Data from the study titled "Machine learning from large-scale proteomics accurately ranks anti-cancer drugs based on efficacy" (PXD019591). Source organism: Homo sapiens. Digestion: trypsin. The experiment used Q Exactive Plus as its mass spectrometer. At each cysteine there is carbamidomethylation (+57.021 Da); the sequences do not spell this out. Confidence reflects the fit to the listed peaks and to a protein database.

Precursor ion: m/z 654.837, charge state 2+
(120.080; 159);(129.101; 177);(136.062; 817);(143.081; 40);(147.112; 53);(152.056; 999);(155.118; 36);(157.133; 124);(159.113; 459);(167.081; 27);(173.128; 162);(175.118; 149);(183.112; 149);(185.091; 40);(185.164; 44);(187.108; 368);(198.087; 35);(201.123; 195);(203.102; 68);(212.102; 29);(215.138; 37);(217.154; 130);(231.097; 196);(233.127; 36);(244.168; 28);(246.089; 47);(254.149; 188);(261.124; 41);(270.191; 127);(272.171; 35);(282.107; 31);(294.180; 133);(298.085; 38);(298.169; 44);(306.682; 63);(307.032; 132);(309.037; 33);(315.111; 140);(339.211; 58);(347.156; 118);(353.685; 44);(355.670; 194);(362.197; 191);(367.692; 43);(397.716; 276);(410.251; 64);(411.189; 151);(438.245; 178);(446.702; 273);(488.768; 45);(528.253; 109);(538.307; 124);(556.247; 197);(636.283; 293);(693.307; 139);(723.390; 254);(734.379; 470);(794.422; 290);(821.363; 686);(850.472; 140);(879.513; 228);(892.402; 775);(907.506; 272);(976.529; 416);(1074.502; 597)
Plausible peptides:
1. RLS[+79.9663]AQGQAISVV, 99%
PTMs: phosphorylation on S3 | Cleavages seen: 6 of 11 | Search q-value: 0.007 | Protein match: Symplekin (SYMPK, Q92797) | Cleavage: one end was not made by the enzyme
Annotated peaks: y2 at 217.154, b2 at 270.191, b5 at 636.283, b6 at 693.307, b6++ at 347.156, b7 at 821.363, b7++ at 411.189, b8 at 892.402, b8++ at 446.702, b3-H3PO4 at 339.211, b4-H3PO4 at 410.251, b5-H3PO4 at 538.307, b6-H3PO4++ at 298.169, b7-H3PO4 at 723.390, b7-H3PO4++ at 362.197, b8-H3PO4 at 794.422, b8-H3PO4++ at 397.716, b9-H3PO4 at 907.506, b10-H2O at 1074.502